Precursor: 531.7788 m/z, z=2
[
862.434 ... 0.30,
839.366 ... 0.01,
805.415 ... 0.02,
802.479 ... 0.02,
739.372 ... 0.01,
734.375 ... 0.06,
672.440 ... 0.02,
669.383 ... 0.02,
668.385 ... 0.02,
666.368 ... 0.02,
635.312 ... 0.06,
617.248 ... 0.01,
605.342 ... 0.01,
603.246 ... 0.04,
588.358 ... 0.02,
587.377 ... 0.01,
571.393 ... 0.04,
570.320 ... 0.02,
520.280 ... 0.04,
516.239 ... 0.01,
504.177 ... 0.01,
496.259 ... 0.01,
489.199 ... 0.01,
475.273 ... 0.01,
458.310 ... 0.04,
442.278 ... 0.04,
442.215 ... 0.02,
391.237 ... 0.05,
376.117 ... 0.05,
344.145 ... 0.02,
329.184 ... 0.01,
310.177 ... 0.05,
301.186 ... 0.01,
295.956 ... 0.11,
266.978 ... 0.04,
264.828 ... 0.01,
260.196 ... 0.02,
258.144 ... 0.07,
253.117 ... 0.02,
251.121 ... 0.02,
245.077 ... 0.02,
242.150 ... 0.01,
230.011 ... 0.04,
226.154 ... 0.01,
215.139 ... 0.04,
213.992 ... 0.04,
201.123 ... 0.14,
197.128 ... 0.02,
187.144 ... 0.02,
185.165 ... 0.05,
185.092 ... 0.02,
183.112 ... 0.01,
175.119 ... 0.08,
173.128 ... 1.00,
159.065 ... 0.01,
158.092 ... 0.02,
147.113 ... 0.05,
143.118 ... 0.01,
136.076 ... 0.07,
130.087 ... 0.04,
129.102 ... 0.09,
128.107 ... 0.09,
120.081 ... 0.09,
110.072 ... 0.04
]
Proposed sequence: SIGAVDEMLK
P(correct): 99%
Molecular formula: C45H79N11O16S
Monoisotopic mass: 1061.5427 Da
Precursor mass error: +0.3 ppm
Explained intensity: 62%
Source protein: Nuclear nucleic acid-binding protein C1D (C1D, Q13901)
Protein's organism: Homo sapiens
Order taken from the database: S1-I2
Marked peaks: 173.128 a2; 862.434 y8; 201.123 b2; 129.102 y1-18; 258.144 b3; 734.375 y6; 635.312 y5; 147.113 y1; 391.237 y3; 376.117 internal-DEM; 130.087 y1-17; 520.280 y4; 245.077 internal-DE; 260.196 y2; 344.145 internal-VDE; 805.415 y7; 301.186 a4; 329.184 b4; 489.199 internal-DEML; 183.112 b2-18; 242.150 internal-IGA

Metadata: This one is from Homo sapiens. For these spectra the fragmentation method was HCD.